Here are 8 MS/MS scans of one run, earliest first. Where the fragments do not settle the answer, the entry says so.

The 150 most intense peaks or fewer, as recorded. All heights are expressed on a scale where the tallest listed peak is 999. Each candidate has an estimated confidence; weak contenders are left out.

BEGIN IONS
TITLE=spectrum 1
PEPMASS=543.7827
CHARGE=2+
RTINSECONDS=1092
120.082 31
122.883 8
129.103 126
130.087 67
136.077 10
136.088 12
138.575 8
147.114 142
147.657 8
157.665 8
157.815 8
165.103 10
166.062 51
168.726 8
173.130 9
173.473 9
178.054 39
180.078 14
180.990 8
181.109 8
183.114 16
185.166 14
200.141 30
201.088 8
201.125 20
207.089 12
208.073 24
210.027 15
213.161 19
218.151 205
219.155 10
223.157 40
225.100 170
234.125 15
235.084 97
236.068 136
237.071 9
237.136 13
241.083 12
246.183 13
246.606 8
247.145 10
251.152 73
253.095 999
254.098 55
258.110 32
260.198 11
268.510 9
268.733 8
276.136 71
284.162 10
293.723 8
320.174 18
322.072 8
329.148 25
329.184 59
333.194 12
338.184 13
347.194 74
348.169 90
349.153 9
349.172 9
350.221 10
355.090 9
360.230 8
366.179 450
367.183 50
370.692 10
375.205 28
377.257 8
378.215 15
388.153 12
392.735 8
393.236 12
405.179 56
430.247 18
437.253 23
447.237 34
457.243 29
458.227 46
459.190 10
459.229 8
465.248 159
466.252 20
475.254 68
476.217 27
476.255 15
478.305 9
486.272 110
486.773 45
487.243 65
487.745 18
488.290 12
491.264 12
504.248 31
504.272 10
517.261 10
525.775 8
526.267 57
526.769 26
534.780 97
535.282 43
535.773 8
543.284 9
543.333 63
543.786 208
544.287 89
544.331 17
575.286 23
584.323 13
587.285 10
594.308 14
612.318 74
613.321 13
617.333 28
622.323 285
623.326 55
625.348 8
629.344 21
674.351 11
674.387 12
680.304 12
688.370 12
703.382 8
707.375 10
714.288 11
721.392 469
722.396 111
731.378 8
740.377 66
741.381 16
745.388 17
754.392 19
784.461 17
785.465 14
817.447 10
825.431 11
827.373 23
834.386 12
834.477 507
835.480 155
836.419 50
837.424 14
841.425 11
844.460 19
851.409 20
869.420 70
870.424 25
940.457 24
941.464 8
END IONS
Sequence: DHLVFQEAK, firm
PTMs: none | Formula: C49H75N13O15 | Calculated monoisotopic mass: 1085.5506 Da | Precursor neutral mass: 1085.551 Da | Stretches of unproven order: none
Peak annotations: 120.082 (imm(F)) | 129.103 (y1-18) | 130.087 (y1-17) | 147.114 (y1) | 185.166 (int. LV-28) | 200.141 (y2-18) | 201.088 (int. EA) | 201.125 (y2-17) | 213.161 (int. LV) | 218.151 (y2) | 219.155 (y2 13C) | 223.157 (int. HL-28) | 225.100 (a2) | 235.084 (b2-18) | 247.145 (int. VF) | 251.152 (int. HL) | 253.095 (b2) | 254.098 (b2 13C) | 258.110 (int. QE) | 276.136 (int. FQ) | 329.148 (int. QEA) | 329.184 (y3-18) | 338.184 (a3) | 347.194 (y3) | 348.169 (b3-18) | 349.172 (b3-18 13C) | 350.221 (int. HLV) | 360.230 (int. LVF) | 366.179 (b3) | 367.183 (b3 13C) | 370.692 (b6(2+)) | 375.205 (int. VFQ) | 405.179 (int. FQE) | 437.253 (a4) | 447.237 (b4-18) | 457.243 (y4-18) | 458.227 (y4-17) | 459.229 (y4-17 13C) | 465.248 (b4) | 466.252 (b4 13C) | 475.254 (y4) | 476.217 (int. FQEA) | 476.255 (y4 13C) | 486.272 (y8(2+)) | 486.773 (y8(2+) 13C) | 488.290 (int. LVFQ) | 504.248 (int. VFQE) | 534.780 (prec-18(2+)) | 535.282 (prec-18(2+) 13C) | 543.786 (prec(2+)) | 544.287 (prec(2+) 13C) | 584.323 (a5) | 594.308 (b5-18) | 612.318 (b5) | 613.321 (b5 13C) | 622.323 (y5) | 623.326 (y5 13C) | 703.382 (y6-18) | 721.392 (y6) | 722.396 (y6 13C) | 740.377 (b6) | 741.381 (b6 13C) | 817.447 (y7-17) | 834.477 (y7) | 835.480 (y7 13C) | 841.425 (a7) | 851.409 (b7-18) | 869.420 (b7) | 870.424 (b7 13C) | 940.457 (b8) | 941.464 (b8 13C)

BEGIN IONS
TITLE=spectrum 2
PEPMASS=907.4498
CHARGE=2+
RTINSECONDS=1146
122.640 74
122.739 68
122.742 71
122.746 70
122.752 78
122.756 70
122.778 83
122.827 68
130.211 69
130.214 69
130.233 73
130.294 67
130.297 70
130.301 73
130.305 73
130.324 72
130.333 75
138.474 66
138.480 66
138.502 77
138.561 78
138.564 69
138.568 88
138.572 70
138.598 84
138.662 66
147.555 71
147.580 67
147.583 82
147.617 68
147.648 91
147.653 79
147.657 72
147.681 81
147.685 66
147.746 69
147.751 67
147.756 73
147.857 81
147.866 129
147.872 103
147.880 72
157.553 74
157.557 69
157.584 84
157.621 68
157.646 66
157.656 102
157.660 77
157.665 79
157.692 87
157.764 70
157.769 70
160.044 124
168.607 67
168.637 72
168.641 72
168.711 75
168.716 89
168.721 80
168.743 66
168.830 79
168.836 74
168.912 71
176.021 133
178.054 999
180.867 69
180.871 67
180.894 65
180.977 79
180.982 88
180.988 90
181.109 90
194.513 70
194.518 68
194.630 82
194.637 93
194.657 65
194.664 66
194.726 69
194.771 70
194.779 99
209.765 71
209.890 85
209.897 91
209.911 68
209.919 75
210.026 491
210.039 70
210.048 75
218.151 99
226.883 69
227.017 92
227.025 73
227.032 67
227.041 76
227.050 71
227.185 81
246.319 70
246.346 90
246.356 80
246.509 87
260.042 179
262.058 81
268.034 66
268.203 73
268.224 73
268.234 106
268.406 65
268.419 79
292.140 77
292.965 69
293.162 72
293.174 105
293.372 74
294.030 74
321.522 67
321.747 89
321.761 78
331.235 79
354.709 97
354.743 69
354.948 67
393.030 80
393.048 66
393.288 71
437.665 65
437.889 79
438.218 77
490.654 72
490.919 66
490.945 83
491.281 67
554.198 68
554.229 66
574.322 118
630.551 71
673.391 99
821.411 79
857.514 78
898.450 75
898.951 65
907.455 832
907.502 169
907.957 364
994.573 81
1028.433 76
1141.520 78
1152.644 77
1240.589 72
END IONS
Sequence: ATGSESEGTHAIVGADLAK, tentative; else ATGSESEGTHALVGADLAK, tentative
These differ only by I and L, which have the same mass.
Precursor neutral mass: 1812.885 Da
Peak annotations for the first candidate: 218.151 (y2) | 331.235 (y3) | 574.322 (y6) | 673.391 (y7) | 821.411 (y17(2+)) | 857.514 (y9) | 898.450 (prec-18(2+)) | 898.951 (prec-18(2+) 13C) | 907.455 (prec(2+)) | 907.957 (prec(2+) 13C) | 994.573 (y10) | 1028.433 (b11) | 1141.520 (b12) | 1152.644 (y12) | 1240.589 (b13)

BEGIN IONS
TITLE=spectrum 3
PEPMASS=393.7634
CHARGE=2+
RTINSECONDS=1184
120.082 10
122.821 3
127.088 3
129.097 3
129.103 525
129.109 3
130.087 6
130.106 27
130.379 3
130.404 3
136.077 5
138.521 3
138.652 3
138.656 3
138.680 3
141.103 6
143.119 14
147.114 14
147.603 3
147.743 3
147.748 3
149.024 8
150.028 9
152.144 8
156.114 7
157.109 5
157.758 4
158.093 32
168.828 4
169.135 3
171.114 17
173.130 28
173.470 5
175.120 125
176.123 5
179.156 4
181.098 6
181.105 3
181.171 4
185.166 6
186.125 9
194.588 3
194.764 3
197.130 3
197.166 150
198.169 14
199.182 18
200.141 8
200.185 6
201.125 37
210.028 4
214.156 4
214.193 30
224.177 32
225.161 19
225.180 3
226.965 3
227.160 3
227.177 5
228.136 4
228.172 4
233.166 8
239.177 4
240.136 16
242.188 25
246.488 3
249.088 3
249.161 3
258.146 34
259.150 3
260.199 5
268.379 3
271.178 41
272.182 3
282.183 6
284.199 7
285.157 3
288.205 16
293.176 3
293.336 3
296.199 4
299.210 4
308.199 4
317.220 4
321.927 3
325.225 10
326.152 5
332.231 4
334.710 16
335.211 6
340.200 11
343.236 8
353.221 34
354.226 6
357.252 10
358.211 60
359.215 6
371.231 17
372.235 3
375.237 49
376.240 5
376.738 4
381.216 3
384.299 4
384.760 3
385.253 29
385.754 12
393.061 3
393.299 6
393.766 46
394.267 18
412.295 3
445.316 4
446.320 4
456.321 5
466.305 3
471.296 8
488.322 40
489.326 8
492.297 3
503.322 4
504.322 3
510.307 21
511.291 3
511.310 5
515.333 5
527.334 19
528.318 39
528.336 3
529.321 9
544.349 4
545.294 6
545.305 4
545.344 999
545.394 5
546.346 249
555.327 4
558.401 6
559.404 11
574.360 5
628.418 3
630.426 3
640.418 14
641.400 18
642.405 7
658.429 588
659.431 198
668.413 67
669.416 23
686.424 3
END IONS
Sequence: KIGLSLR, firm
PTMs: none | Formula: C35H67N11O9 | Calculated monoisotopic mass: 785.5123 Da | Precursor neutral mass: 785.512 Da | Stretches of unproven order: none
Peak annotations: 143.119 (int. IG-28) | 157.109 (y1-18) | 158.093 (y1-17) | 171.114 (int. IG) | 173.130 (int. LS-28) | 175.120 (y1) | 176.123 (y1 13C) | 201.125 (int. LS) | 214.193 (a2) | 224.177 (b2-18) | 225.161 (b2-17) | 225.180 (b2-18 13C) | 240.136 (int. GLS-18) | 242.188 (b2) | 258.146 (int. GLS) | 259.150 (int. GLS 13C) | 271.178 (y2-17) | 272.182 (y2-17 13C) | 282.183 (b3-17) | 284.199 (int. IGL) | 288.205 (y2) | 299.210 (b3) | 358.211 (y3-17) | 359.215 (y3-17 13C) | 371.231 (int. IGLS) | 372.235 (int. IGLS 13C) | 375.237 (y3) | 376.240 (y3 13C) | 384.299 (a4) | 384.760 (prec-18(2+)) | 385.253 (prec-17(2+)) | 385.754 (prec-17(2+) 13C) | 393.766 (prec(2+)) | 394.267 (prec(2+) 13C) | 412.295 (b4) | 471.296 (y4-17) | 488.322 (y4) | 489.326 (y4 13C) | 527.334 (y5-18) | 528.318 (y5-17) | 528.336 (y5-18 13C) | 529.321 (y5-17 13C) | 545.344 (y5) | 546.346 (y5 13C) | 640.418 (y6-18) | 641.400 (y6-17) | 642.405 (y6-17 13C) | 658.429 (y6) | 659.431 (y6 13C)

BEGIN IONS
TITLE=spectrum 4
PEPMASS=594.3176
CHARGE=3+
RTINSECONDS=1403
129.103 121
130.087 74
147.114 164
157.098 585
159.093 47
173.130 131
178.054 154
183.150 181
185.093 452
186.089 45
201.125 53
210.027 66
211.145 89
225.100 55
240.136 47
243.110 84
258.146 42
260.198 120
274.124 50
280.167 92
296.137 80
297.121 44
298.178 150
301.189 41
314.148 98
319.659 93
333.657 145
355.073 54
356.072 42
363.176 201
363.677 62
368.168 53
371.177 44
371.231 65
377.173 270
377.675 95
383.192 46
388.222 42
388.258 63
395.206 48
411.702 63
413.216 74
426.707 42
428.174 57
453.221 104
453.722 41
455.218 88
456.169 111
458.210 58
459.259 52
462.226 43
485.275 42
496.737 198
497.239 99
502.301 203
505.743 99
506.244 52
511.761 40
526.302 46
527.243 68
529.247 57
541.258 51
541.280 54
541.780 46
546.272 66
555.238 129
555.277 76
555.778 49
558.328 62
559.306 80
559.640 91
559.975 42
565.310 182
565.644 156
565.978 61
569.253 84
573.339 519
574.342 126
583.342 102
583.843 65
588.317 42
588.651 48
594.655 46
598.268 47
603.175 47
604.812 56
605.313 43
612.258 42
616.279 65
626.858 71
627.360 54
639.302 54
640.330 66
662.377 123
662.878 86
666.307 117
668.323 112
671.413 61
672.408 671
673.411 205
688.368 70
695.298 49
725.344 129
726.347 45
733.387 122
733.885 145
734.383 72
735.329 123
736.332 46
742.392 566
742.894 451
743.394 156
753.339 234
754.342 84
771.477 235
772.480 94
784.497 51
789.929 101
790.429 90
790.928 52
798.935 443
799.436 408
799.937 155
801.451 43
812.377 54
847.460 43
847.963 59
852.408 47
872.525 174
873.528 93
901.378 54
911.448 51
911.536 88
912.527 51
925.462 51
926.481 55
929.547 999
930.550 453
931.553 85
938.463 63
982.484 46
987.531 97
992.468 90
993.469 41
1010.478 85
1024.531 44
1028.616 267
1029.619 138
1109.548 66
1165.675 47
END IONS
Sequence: SPLC[Carbamidomethyl]ASHVGTVVANQIK, good
PTMs: carbamidomethylation on C4 | Formula: C76H129N23O24S | Calculated monoisotopic mass: 1779.9302 Da | Precursor neutral mass: 1779.931 Da | Stretches of unproven order: none
Peak annotations: 129.103 (y1-18) | 130.087 (y1-17) | 147.114 (y1) | 157.098 (a2) | 173.130 (int. TV-28) | 183.150 (int. PL-28) | 185.093 (b2) | 186.089 (int. AN) | 201.125 (int. TV) | 211.145 (int. PL) | 225.100 (int. SH) | 240.136 (int. VGT-18) | 243.110 (int. NQ) | 258.146 (int. VGT) | 260.198 (y2) | 274.124 (int. LC[Carbamidomethyl]) | 280.167 (b3-18) | 296.137 (int. ASH) | 298.178 (b3) | 314.148 (int. ANQ) | 368.168 (b7-18(2+)) | 371.177 (int. PLC[Carbamidomethyl]) | 371.231 (y3-17) | 377.173 (b7(2+)) | 377.675 (b7(2+) 13C) | 388.258 (y3) | 395.206 (int. ASHV) | 413.216 (int. VANQ) | 426.707 (b8(2+)) | 455.218 (b9(2+)) | 456.169 (int. C[Carbamidomethyl]ASH) | 458.210 (b4) | 485.275 (y4-17) | 496.737 (b10-18(2+)) | 497.239 (b10-18(2+) 13C) | 502.301 (y4) | 505.743 (b10(2+)) | 506.244 (b10(2+) 13C) | 529.247 (b5) | 546.272 (b11-18(2+)) | 555.277 (b11(2+)) | 555.778 (b11(2+) 13C) | 565.310 (y16(3+)) | 565.644 (y16(3+) 13C) | 565.978 (y16(3+) 13C2) | 573.339 (y5) | 574.342 (y5 13C) | 583.342 (y11(2+)) | 583.843 (y11(2+) 13C) | 588.317 (prec-18(3+)) | 588.651 (prec-18(3+) 13C) | 598.268 (b6-18) | 604.812 (b12(2+)) | 605.313 (b12(2+) 13C) | 616.279 (b6) | 626.858 (y12(2+)) | 627.360 (y12(2+) 13C) | 640.330 (b13(2+)) | 662.377 (y13(2+)) | 662.878 (y13(2+) 13C) | 666.307 (int. PLC[Carbamidomethyl]ASH) | 672.408 (y6) | 673.411 (y6 13C) | 725.344 (a7) | 726.347 (a7 13C) | 733.387 (y14-18(2+)) | 733.885 (y14-17(2+)) | 734.383 (y14-17(2+) 13C) | 735.329 (b7-18) | 736.332 (b7-18 13C) | 742.392 (y14(2+)) | 742.894 (y14(2+) 13C) | 743.394 (y14(2+) 13C2) | 753.339 (b7) | 754.342 (b7 13C) | 771.477 (y7) | 772.480 (y7 13C) | 789.929 (y15-18(2+)) | 790.429 (y15-18(2+) 13C) | 790.928 (y15-18(2+) 13C2) | 798.935 (y15(2+)) | 799.436 (y15(2+) 13C) | 799.937 (y15(2+) 13C2) | 847.460 (y16(2+)) | 847.963 (y16(2+) 13C) | 852.408 (b8) | 872.525 (y8) | 873.528 (y8 13C) | 911.536 (y9-18) | 912.527 (y9-17) | 929.547 (y9) | 930.550 (y9 13C) | 931.553 (y9 13C2) | 982.484 (a10) | 992.468 (b10-18) | 993.469 (b10-18 13C) | 1010.478 (b10) | 1028.616 (y10) | 1029.619 (y10 13C) | 1109.548 (b11) | 1165.675 (y11)

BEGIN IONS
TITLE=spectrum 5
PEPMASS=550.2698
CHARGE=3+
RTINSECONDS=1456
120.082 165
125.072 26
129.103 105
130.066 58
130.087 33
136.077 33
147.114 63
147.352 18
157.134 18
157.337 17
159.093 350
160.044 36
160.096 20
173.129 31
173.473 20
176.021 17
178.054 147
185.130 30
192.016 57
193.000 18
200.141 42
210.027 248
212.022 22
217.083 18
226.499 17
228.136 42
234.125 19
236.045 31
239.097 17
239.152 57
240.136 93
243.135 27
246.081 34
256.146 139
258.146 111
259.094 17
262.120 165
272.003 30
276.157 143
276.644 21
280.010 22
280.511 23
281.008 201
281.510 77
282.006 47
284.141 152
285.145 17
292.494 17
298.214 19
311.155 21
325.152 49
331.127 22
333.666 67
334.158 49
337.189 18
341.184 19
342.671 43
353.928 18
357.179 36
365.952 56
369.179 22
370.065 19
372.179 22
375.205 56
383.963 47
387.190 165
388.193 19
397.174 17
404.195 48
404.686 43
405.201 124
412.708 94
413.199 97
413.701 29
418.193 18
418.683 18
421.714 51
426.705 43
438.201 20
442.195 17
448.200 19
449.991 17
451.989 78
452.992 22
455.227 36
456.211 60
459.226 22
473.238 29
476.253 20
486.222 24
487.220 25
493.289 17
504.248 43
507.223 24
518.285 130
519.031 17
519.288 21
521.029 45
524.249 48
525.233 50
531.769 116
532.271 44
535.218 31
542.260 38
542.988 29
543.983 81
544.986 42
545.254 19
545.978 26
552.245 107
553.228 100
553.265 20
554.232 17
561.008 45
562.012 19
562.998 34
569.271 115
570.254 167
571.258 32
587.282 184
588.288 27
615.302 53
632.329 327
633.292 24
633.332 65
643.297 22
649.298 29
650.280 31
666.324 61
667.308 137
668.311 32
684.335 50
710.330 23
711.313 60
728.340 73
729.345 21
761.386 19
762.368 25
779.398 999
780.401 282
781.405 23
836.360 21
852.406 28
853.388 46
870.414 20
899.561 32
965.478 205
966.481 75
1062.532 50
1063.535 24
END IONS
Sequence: QKTDNPWFNIEEK, firm
PTMs: none | Formula: C74H109N19O24 | Calculated monoisotopic mass: 1647.7893 Da | Precursor neutral mass: 1647.788 Da | Stretches of unproven order: Q1-D4
Peak annotations: 120.082 (imm(F)) | 129.103 (y1-18) | 130.087 (y1-17) | 147.114 (y1) | 159.093 (imm(W)) | 160.096 (imm(W) 13C) | 200.141 (int. NI-28) | 217.083 (int. TD) | 228.136 (int. NI) | 234.125 (int. FN-28) | 239.152 (b2-18) | 240.136 (b2-17) | 243.135 (int. IE) | 256.146 (int. PW-28) | 258.146 (y2-18) | 259.094 (int. EE) | 262.120 (int. FN) | 276.157 (y2) | 284.141 (int. PW) | 285.145 (int. PW 13C) | 331.127 (int. TDN) | 333.666 (b6-18(2+)) | 334.158 (b6-17(2+)) | 341.184 (b3-17) | 342.671 (b6(2+)) | 357.179 (int. NIE) | 372.179 (int. IEE) | 375.205 (int. FNI) | 387.190 (y3-18) | 388.193 (y3-18 13C) | 405.201 (y3) | 426.705 (b7-18(2+)) | 448.200 (int. WFN) | 455.227 (b4-18) | 456.211 (b4-17) | 459.226 (int. KTDN) | 473.238 (b4) | 486.222 (int. NIEE) | 504.248 (int. FNIE) | 518.285 (y4) | 519.288 (y4 13C) | 531.769 (y8(2+)) | 532.271 (y8(2+) 13C) | 545.254 (int. NPWF) | 569.271 (b5-18) | 570.254 (b5-17) | 571.258 (b5-17 13C) | 587.282 (b5) | 588.288 (b5 13C) | 615.302 (y5-17) | 632.329 (y5) | 633.332 (y5 13C) | 666.324 (b6-18) | 667.308 (b6-17) | 668.311 (b6-17 13C) | 684.335 (b6) | 761.386 (y6-18) | 762.368 (y6-17) | 779.398 (y6) | 780.401 (y6 13C) | 781.405 (y6 13C2) | 852.406 (b7-18) | 853.388 (b7-17) | 870.414 (b7) | 965.478 (y7) | 966.481 (y7 13C) | 1062.532 (y8) | 1063.535 (y8 13C)

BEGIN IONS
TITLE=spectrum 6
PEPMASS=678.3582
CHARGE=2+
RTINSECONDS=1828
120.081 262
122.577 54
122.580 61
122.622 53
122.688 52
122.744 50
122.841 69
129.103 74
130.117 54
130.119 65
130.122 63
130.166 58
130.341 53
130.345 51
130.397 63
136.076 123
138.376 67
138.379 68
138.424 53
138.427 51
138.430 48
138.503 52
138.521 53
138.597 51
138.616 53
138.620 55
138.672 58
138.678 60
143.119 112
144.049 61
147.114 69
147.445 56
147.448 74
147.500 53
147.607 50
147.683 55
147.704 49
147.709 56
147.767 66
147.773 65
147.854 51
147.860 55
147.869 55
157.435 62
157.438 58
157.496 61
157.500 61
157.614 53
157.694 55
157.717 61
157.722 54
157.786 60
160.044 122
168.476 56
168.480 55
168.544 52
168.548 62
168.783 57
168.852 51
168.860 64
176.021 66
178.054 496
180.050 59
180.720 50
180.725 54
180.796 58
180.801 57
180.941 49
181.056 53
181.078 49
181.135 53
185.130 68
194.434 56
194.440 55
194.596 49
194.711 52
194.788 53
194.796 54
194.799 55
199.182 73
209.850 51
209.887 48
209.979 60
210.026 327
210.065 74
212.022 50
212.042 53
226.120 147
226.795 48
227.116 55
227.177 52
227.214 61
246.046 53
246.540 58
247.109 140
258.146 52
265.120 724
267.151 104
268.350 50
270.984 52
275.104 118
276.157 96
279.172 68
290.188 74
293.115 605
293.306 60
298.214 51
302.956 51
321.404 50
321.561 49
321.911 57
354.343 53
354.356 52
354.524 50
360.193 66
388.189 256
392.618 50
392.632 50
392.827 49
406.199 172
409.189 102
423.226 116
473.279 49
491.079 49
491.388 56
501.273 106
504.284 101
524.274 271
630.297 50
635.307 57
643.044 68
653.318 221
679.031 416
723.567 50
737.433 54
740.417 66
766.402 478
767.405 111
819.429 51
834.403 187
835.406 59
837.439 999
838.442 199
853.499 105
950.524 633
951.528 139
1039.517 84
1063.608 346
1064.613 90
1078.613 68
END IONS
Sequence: EYLLALETFEK, firm
PTMs: none | Formula: C64H98N12O20 | Calculated monoisotopic mass: 1354.7020 Da | Precursor neutral mass: 1354.702 Da | Stretches of unproven order: E1-Y2
Peak annotations: 120.081 (imm(F)) | 129.103 (y1-18) | 136.076 (imm(Y)) | 147.114 (y1) | 185.130 (int. LA) | 199.182 (int. LL-28) | 227.177 (int. LL) | 258.146 (y2-18) | 265.120 (a2) | 275.104 (b2-18) | 276.157 (y2) | 293.115 (b2) | 298.214 (int. LLA) | 388.189 (b3-18) | 406.199 (b3) | 423.226 (y3) | 501.273 (b4-18) | 524.274 (y4) | 635.307 (y5-18) | 653.318 (y5) | 766.402 (y6) | 767.405 (y6 13C) | 819.429 (y7-18) | 837.439 (y7) | 838.442 (y7 13C) | 950.524 (y8) | 951.528 (y8 13C) | 1063.608 (y9) | 1064.613 (y9 13C)

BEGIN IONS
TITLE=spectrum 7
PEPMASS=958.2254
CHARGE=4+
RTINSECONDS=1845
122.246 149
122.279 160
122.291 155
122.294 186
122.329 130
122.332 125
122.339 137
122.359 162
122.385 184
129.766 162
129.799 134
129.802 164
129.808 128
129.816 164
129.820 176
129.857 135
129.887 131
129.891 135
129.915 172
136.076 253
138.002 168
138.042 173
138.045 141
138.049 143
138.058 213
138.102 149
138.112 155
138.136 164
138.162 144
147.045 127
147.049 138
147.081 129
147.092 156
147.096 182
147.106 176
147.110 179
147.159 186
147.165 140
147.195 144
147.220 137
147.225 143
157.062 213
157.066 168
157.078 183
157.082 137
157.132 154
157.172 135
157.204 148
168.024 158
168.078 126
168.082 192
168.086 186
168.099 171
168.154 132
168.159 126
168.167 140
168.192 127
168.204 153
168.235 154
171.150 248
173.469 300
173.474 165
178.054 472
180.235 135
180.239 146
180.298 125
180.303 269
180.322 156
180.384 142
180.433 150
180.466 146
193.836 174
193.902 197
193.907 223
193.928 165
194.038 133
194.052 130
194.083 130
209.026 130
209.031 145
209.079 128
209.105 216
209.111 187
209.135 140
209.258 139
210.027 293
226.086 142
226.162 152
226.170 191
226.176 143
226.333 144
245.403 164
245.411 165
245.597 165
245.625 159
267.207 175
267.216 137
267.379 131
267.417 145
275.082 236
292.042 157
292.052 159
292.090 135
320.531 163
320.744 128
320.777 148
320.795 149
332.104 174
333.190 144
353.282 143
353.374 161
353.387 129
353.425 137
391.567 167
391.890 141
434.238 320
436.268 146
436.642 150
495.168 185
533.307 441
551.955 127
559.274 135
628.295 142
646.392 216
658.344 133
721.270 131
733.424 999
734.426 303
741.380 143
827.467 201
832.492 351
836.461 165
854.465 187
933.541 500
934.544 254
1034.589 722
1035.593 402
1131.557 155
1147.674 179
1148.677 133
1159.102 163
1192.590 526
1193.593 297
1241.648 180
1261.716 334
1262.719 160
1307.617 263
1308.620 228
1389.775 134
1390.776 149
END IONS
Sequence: VVSGDTVTIYYNDSPSASNENNLQNLTTVSIVTSAR, good
PTMs: none | Formula: C162H261N45O62 | Calculated monoisotopic mass: 3828.8654 Da | Precursor neutral mass: 3828.872 Da | Stretches of unproven order: V1-T6, T8-L23, S34-R36
Peak annotations: 136.076 (imm(Y)) | 171.150 (a2) | 209.111 (y4-17(2+)) | 333.190 (y3) | 434.238 (y4) | 533.307 (y5) | 559.274 (b6) | 646.392 (y6) | 658.344 (b7) | 733.424 (y7) | 734.426 (y7 13C) | 741.380 (b8-18) | 832.492 (y8) | 854.465 (b9-18) | 933.541 (y9) | 934.544 (y9 13C) | 1034.589 (y10) | 1035.593 (y10 13C) | 1147.674 (y11) | 1148.677 (y11 13C) | 1261.716 (y12) | 1262.719 (y12 13C) | 1389.775 (y13) | 1390.776 (y13 13C)
Probably co-isolated: NC[Carbamidomethyl]GYIDPDSIEEYIAR, 2+, precursor 957.93. Ions: 275.082 (b2) | 332.104 (b3) | 495.168 (b4) | 1192.590 (y10) | 1307.617 (y11)

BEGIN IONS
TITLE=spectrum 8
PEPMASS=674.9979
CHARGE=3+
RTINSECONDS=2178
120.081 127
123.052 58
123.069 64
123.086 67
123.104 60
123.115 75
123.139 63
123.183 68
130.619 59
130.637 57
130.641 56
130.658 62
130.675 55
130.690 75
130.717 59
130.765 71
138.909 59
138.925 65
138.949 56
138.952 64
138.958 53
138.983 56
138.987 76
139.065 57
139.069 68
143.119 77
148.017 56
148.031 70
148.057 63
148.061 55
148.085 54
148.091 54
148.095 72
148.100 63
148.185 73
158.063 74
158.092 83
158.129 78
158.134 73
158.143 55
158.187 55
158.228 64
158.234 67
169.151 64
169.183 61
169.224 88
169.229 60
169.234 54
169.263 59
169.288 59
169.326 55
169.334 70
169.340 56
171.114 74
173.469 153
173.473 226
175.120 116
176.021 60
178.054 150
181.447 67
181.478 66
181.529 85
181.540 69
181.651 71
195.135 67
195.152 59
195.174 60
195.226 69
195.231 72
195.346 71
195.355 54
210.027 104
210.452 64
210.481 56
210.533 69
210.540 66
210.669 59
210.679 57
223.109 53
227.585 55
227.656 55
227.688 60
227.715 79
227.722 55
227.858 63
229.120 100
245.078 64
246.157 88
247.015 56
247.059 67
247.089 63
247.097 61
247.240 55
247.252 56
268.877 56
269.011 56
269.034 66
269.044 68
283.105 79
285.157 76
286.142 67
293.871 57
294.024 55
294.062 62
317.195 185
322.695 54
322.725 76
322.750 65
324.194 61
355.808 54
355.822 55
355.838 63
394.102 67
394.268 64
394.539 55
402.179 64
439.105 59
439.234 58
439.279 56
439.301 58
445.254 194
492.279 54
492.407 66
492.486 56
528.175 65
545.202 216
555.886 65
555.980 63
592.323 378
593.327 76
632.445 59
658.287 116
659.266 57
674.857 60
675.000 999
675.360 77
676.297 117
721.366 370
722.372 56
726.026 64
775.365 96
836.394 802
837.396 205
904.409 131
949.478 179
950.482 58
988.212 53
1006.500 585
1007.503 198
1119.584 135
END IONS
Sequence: EGNFDLVELGLDEFQAAR, firm
PTMs: none | Formula: C89H135N23O31 | Calculated monoisotopic mass: 2021.9694 Da | Precursor neutral mass: 2021.972 Da | Stretches of unproven order: E1-V7
Peak annotations: 120.081 (imm(F)) | 158.092 (y1-17) | 175.120 (y1) | 246.157 (y2) | 283.105 (b3-18) | 286.142 (int. GLD) | 317.195 (y3) | 445.254 (y4) | 545.202 (b5-18) | 592.323 (y5) | 593.327 (y5 13C) | 658.287 (b6-18) | 659.266 (b6-17) | 675.000 (prec(3+)) | 721.366 (y6) | 722.372 (y6 13C) | 775.365 (b7) | 836.394 (y7) | 837.396 (y7 13C) | 904.409 (b8) | 949.478 (y8) | 950.482 (y8 13C) | 1006.500 (y9) | 1007.503 (y9 13C) | 1119.584 (y10)

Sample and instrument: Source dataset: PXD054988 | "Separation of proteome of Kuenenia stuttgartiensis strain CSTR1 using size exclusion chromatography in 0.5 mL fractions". The sample was obtained from Candidatus Kuenenia stuttgartensis. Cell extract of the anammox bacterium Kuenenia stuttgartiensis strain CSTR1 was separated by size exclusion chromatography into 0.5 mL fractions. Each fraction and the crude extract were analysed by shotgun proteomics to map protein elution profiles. Sample conditions: run type: fraction series; strain: CSTR1; material: cell extract; extract: size exclusion fraction F4 (0.5 mL); fraction: F4. Proteolytic enzyme: trypsin. Instrument: Orbitrap Fusion; fragmentation: HCD.